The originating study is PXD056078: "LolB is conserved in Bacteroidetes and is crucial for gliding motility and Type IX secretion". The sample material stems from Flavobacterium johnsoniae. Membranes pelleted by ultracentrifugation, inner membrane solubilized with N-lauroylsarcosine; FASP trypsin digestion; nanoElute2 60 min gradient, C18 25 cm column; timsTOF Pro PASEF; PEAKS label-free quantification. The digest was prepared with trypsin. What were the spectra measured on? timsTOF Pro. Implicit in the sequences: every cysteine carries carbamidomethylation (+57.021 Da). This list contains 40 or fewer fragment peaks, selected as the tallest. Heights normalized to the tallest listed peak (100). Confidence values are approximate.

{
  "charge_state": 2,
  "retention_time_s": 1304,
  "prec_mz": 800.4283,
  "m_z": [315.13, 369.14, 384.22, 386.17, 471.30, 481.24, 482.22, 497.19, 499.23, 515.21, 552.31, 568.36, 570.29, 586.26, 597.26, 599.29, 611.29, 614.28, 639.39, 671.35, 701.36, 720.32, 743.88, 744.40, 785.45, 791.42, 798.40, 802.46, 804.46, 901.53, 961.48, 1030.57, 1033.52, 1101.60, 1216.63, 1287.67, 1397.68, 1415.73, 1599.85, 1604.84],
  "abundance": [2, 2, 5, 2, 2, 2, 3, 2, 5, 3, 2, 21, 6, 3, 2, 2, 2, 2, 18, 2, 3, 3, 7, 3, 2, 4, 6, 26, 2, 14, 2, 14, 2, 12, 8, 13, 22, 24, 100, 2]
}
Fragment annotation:
- y4+, 471.30
- y5+ +P, 568.36
- y6+ +A, 639.39
- y7+ +Y, 802.46
- y8+ +V, 901.53
- y9+ +E, 1030.57
- y10+ +A, 1101.60
- y11+ +D, 1216.63
- y12+ +A, 1287.67
- y13+ +Q, 1415.73
- y14++ +A, 743.88
- b4+, 384.22
- b6+ +DA, 570.29
- b8+ +EV, 798.40
- b9+ +Y, 961.48
- b5-H2O+, 481.24
- b5-NH3+, 482.22
- p-H2O++, 791.42
- p+, 1599.85
- int. QAD, 315.13
Likeliest peptide: LAQADAEVYAPAKPR - 99%
Mods: none
Precursor error: +0.2 ppm
Share of listed intensity explained: 81%
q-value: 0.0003
From protein: Starch-binding associating with outer membrane (SAMN05444388_102377, A0A1M5J402)
Organism: Flavobacterium johnsoniae
Stretches of unproven order: A12-R15